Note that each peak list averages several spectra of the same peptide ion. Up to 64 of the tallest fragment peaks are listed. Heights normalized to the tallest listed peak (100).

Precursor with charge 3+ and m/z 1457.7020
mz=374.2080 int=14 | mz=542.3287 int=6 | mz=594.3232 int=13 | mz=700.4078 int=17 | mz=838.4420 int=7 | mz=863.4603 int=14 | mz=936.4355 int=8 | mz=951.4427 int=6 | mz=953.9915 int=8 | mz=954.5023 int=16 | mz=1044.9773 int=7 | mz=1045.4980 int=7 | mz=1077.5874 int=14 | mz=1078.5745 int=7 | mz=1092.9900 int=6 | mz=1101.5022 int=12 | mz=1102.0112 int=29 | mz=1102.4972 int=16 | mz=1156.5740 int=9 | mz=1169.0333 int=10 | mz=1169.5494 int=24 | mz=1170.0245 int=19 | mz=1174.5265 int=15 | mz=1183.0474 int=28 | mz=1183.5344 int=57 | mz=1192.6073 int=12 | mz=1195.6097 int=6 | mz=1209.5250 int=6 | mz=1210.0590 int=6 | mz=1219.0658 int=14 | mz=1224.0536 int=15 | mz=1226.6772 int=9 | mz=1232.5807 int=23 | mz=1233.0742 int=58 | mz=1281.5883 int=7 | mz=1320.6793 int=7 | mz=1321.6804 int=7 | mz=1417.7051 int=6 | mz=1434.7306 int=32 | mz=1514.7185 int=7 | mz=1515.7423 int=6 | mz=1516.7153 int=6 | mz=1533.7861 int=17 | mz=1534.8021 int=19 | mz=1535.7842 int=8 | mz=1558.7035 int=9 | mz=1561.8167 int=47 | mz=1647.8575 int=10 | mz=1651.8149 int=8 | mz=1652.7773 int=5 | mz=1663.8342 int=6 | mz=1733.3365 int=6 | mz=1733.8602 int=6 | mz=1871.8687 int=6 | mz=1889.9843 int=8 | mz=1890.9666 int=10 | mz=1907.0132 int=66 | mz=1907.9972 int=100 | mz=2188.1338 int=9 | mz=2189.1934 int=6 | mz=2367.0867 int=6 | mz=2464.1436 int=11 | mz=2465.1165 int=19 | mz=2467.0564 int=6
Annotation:
m/z 542.3287: y5
m/z 700.4078: y7 +GT
m/z 863.4603: y8 +Y
m/z 1077.5874: y10 +TL
m/z 1192.6073: y11 +D
m/z 1320.6793: y12 +Q
m/z 1434.7306: y13 +N
m/z 1533.7861: y14 +V
m/z 1907.0132: y17 +PYL
m/z 953.9915: y17^2+
m/z 1733.3365: y30^2+
m/z 1156.5740: b10
m/z 1514.7185: b13 +TEQ
m/z 1651.8149: b14 +H
m/z 1871.8687: b16 +GY
m/z 936.4355: b16^2+
m/z 1102.0112: b19^2+ +SEN(+0.98)
m/z 1183.5344: b20^2+ +Y
m/z 2465.1165: b21 +V
m/z 1233.0742: b21^2+
m/z 1281.5883: b22^2+ +P
m/z 1417.7051: y13-NH3
m/z 1515.7423: y14-H2O
m/z 1516.7153: y14-NH3
m/z 1889.9843: y17-NH3
m/z 1092.9900: b19-H2O^2+
m/z 1174.5265: b20-H2O^2+
m/z 1224.0536: b21-H2O^2+
m/z 374.2080: internal PYL
m/z 954.5023: y17^2+ M+1
m/z 1078.5745: y10 M+1
m/z 1102.4972: b19^2+ M+1
m/z 1321.6804: y12 M+1
m/z 1534.8021: y14 M+1
m/z 1535.7842: y14 M+2
m/z 1733.8602: y30^2+ M+1
m/z 1890.9666: y17-NH3 M+1
m/z 1907.9972: y17 M+1
Possible identities:
#1 ALSQFMLDLHTEQHGYSEN(+0.98)YVPYLVNQDTLYGTGQLPK (0.85)
Formula: C197H292N48O63S
Calculated mass: 4370.0842 Da
Matched intensity: 69%
Backbone bonds with an ion: 17 of 37
Taxon: Escherichia coli

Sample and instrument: Sample organism: Escherichia coli. Fragmentation was done with HCD.